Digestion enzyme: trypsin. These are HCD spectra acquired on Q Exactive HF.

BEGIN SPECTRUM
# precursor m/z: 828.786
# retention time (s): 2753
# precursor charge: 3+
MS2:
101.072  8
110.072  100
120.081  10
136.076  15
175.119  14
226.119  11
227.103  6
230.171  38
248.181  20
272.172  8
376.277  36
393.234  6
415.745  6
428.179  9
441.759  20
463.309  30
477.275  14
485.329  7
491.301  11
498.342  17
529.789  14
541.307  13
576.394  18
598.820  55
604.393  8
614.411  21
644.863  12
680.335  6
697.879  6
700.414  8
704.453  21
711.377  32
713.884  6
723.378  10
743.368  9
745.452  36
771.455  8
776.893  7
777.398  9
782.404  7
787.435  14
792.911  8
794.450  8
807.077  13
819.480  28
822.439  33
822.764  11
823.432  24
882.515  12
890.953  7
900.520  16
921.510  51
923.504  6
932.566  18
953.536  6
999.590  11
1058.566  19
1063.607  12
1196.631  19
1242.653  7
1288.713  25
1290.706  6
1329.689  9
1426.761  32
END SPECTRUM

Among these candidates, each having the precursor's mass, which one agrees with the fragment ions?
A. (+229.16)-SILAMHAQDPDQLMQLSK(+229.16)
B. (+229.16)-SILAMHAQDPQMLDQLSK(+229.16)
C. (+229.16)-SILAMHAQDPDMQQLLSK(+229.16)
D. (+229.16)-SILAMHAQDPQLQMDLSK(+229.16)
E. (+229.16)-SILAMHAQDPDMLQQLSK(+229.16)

B: (+229.16)-SILAMHAQDPQMLDQLSK(+229.16). How many b and y ions match? 16 for A, 20 for B, 14 for C, 16 for D and 16 for E.

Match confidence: 99%
Fragment annotation:
101.072: Q immonium
110.072: H immonium
226.119: int PQ
230.171: intact tag
376.277: y1
441.759: b6++
463.309: y2
477.275: b7++
541.307: b8++
576.394: y3
598.820: b9++
614.411: b4
644.863: y9++
704.453: y4
711.377: b11++
745.452: b5
776.893: b12++
777.398: b12++ 13C
819.480: y5
882.515: b6
890.953: b14++
932.566: y6
1063.607: y7
1196.631: b9
1288.713: y9